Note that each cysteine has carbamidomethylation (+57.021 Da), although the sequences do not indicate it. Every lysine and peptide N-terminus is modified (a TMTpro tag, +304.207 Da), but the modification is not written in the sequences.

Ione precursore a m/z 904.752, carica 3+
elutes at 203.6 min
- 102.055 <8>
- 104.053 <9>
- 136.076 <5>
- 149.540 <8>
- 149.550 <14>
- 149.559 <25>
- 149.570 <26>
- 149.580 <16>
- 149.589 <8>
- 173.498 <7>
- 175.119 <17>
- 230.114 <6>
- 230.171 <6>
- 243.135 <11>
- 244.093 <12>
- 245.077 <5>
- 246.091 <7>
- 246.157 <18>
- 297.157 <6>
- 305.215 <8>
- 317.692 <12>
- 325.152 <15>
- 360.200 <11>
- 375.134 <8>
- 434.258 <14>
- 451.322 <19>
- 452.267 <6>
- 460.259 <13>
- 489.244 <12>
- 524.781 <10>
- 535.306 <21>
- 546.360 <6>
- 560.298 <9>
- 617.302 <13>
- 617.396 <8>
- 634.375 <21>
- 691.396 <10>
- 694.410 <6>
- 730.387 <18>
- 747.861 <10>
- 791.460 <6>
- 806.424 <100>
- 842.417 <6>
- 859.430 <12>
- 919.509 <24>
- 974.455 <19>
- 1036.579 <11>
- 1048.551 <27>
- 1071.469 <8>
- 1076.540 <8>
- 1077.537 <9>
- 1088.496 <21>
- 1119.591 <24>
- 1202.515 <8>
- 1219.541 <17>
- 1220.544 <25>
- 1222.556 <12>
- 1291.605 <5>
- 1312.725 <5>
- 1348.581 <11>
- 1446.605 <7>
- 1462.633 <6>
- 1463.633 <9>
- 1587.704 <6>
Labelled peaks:
175.119 y1 +R
246.157 y2 +A
360.200 y3 +N
489.244 y4 +E
617.302 y5 +Q
730.387 y6 +L
859.430 y7 +E
974.455 y8 +D
1088.496 y9 +N
1219.541 y10 +M
1348.581 y11 +E
1462.633 y12 +N
434.258 b1 +E
535.306 b2 +T
634.375 b3 +V
691.396 b4 +G
806.424 b5 +D
919.509 b6 +L
1048.551 b7 +E
1119.591 b8 +A
1071.469 y9-NH3
1202.515 y10-NH3
243.135 LE internal
244.093 NE internal
245.077 DE internal
246.091 MN internal
375.134 MNE internal
102.055 immonium E
104.053 immonium M
305.215 whole tag
1220.544 y10 isotope
1463.633 y12 isotope
Candidate peptides:
  ETVGDLEAMNEMNDELQENAR (prob. 0.99)
Calculated mass: 2711.2339 Da; Matched intensity: 63%; Cleavages seen: 20 of 20; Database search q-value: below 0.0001; From protein: Dynactin subunit 1 (Dctn1, O08788); Precursor neutral mass: 2711.234 Da; Order taken from the database: none

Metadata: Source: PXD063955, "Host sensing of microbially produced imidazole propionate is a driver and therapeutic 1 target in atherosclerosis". The sample was prepared from Mus musculus. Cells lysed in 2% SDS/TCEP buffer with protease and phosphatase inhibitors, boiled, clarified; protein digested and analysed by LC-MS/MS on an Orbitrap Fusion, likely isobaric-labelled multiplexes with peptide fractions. For digestion, trypsin was used. These are HCD spectra acquired on Orbitrap Fusion.